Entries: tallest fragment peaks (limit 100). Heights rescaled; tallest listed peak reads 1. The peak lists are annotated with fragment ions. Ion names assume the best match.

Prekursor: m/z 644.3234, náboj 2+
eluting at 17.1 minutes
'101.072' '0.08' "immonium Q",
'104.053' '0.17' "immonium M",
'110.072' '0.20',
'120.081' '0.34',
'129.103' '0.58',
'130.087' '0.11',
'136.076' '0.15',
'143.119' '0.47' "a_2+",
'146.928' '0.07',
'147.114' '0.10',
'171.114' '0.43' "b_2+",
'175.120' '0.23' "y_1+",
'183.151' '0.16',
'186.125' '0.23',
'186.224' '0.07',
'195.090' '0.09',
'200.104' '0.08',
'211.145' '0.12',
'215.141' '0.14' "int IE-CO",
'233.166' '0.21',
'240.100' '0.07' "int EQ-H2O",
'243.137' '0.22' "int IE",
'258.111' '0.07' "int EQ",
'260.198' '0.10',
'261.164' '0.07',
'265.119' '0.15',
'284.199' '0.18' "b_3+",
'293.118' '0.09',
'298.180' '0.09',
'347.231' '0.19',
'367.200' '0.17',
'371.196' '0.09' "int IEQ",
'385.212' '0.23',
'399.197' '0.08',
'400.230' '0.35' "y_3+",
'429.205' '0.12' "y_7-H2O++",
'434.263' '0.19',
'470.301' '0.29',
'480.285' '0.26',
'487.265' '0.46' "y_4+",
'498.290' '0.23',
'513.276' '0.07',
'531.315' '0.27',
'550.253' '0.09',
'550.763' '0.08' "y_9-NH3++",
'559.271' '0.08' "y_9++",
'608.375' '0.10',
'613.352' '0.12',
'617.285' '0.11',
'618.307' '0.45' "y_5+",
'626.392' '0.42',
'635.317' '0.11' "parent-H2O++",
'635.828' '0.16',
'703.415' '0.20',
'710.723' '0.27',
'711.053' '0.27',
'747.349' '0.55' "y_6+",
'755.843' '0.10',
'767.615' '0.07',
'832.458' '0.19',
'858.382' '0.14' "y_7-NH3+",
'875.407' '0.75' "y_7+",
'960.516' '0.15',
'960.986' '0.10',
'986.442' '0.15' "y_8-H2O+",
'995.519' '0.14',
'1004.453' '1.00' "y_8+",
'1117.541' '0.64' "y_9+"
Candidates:
#1 AVIEQEMSPQR | firm
Monoisotopic mass: 1286.6289 Da | Precursor error: +2.6 ppm | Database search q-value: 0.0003 | Source protein: Tryptophan synthase beta chain (trpB, A0A4P6HJQ9) | Location: 51-61 | Residues the ladder does not order: A1-V2, P9-Q10

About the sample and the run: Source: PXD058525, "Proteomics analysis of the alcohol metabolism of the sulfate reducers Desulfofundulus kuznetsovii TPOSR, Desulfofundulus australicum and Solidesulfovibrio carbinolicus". The sample: material: cells; genotype: wild type; treatment: electron donor: methanol; dose: 20 mM; medium: sulfate basal medium with cobalt and vitamin B12; time: mid-exponential phase. Proteolysis: trypsin. Instrument: Orbitrap Exploris 480; fragmentation: HCD.